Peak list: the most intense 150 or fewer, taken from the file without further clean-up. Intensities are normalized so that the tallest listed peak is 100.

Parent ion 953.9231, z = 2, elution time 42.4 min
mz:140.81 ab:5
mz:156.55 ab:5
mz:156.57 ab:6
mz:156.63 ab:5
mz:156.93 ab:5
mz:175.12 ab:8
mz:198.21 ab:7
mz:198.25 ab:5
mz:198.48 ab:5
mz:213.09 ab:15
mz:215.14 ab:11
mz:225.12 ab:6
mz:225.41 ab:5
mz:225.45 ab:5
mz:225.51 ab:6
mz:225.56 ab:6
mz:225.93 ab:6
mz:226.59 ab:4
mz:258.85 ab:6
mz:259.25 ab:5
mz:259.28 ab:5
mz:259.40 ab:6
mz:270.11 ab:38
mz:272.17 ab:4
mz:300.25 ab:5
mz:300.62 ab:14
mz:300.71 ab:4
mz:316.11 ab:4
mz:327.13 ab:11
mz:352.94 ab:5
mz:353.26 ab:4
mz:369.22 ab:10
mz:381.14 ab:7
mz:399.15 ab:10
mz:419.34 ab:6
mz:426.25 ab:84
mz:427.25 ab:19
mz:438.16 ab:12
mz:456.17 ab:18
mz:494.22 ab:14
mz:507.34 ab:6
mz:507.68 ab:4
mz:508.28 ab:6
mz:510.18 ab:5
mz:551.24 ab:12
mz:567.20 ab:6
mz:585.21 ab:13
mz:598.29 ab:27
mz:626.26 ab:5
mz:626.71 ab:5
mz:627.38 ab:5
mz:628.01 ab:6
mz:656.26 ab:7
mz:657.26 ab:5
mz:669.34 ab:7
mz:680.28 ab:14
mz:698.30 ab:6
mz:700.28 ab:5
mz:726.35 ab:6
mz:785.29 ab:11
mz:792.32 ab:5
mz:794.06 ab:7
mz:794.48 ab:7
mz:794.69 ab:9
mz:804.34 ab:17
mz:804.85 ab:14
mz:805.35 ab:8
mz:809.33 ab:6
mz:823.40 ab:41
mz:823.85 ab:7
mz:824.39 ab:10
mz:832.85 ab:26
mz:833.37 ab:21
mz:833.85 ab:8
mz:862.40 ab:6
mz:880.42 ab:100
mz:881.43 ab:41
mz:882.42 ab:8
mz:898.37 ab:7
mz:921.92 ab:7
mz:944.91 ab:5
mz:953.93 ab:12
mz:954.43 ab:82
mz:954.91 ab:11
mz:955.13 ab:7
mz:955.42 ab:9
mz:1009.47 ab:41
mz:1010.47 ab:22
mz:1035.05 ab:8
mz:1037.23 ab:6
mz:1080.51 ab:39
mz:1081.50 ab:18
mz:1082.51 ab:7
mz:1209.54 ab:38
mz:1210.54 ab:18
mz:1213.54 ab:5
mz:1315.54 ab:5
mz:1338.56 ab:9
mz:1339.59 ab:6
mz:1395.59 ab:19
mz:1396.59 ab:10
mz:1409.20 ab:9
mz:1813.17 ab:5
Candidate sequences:
1. ELGPDGEEAEGPGAGDGPPR, 99%
Mods: none
Molecular formula: C78H119N23O33
Theoretical neutral mass: 1905.8341 Da
Error: -1.3 ppm
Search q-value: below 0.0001
Organism: Homo sapiens
Precursor neutral mass: 1905.832 Da
Order not shown by the fragments: E1-L2, P4-D5, G6-E7, G15-D16
Matched peaks:
* 175.12 = y1 +R
* 272.17 = y2 +P
* 369.22 = y3 +P
* 426.25 = y4 +G
* 598.29 = y6 +GD
* 669.34 = y7 +A
* 726.35 = y8 +G
* 823.40 = y9 +P
* 880.42 = y10 +G
* 1009.47 = y11 +E
* 1080.51 = y12 +A
* 1209.54 = y13 +E
* 1395.59 = y15 +GE
* 804.34 = y17++ +PD
* 832.85 = y18++ +G
* 698.30 = b7
* 898.37 = b9 +EA
* 862.40 = y10-H2O
* 823.85 = y18-H2O++
* 225.12 = b2-H2O
* 494.22 = b5-H2O
* 551.24 = b6-H2O
* 680.28 = b7-H2O
* 809.33 = b8-H2O
* 215.14 = a2
* 944.91 = p-H2O++
* 213.09 = PD internal
* 270.11 = GPD internal
* 327.13 = GPDG internal
* 399.15 = PDGE internal
* 427.25 = y4 iso1
* 804.85 = y17++ iso1
* 805.35 = y17++ iso2
* 881.43 = y10 iso1
* 1010.47 = y11 iso1
* 1081.50 = y12 iso1
* 1082.51 = y12 iso2
* 1210.54 = y13 iso1
* 1396.59 = y15 iso1

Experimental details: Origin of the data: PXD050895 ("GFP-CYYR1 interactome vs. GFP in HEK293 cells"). Sample species: Homo sapiens. Cleavage enzyme: trypsin. Setup: Q Exactive HF-X, HCD.